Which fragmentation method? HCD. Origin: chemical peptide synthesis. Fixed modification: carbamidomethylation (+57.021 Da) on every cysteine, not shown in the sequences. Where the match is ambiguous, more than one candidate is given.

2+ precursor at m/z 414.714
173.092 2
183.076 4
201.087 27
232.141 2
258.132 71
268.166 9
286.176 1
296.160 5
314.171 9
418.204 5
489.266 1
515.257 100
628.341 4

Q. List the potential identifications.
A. EAIPGEGR (99%)

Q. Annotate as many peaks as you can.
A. 173.092 = a2; 183.076 = b2-H2O; 201.087 = b2; 232.141 = y2; 258.132 = y5 2+; 268.166 = internal IPG; 286.176 = a3; 296.160 = b3-H2O; 314.171 = b3; 418.204 = y4; 515.257 = y5; 628.341 = y6

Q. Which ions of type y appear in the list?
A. y2, y4, y5 and y6.

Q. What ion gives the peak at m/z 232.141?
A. At m/z 232.141: y2, corresponding to the last 2 residues (GR), charge 1+.

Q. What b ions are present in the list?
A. b2 and b3.

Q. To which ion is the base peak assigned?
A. The ion observed at m/z 515.257 is y5. It represents the last 5 residues (PGEGR), charge 1+.